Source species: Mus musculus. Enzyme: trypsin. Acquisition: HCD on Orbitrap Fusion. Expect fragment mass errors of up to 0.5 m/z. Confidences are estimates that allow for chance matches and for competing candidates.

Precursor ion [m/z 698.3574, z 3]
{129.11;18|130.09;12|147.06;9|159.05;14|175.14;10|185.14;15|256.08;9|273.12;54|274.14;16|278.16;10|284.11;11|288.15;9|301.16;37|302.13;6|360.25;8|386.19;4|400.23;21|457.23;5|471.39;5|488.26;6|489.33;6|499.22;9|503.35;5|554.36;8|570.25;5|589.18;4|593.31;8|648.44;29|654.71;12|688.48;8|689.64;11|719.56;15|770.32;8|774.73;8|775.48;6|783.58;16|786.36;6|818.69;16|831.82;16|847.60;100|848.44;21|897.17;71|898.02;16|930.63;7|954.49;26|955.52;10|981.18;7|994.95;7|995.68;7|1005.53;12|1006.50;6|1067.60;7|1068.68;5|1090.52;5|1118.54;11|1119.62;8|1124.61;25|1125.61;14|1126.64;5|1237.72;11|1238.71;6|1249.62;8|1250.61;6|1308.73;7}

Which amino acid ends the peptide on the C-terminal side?
Arginine, i.e. R.

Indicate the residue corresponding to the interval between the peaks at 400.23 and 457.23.
Delta = 57.00; match: glycine (G) (residue mass 57.02).

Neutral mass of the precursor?
From (m/z − 1.00728) × 3 we get 2092.050 Da.

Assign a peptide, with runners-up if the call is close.
- NWVGAQEALGLHESLQGQR 0.99

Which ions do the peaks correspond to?
159.05,W immonium
175.14,y1
273.12,a2
284.11,b2-NH3
301.16,b2
360.25,y3
400.23,b3
457.23,b4
488.26,y4
570.25,b11(2+)
688.48,y6
719.56,y13(2+)
783.58,y14(2+)
847.60,y16(2+)
897.17,y17(2+)
954.49,y8
955.52,y8+i
981.18,y18-H2O(2+)
1067.60,y9
1068.68,y9+i
1124.61,y10
1125.61,y10+i
1237.72,y11
1238.71,y11+i
1308.73,y12

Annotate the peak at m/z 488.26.
mz=488.26; ion=y4; description=the last 4 residues (QGQR), charge 1+

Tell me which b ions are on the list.
b2, b3, b4 and b11.

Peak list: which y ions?
y1, y3, y4, y6, y8, y9, y10, y11, y12, y13, y14, y16 and y17.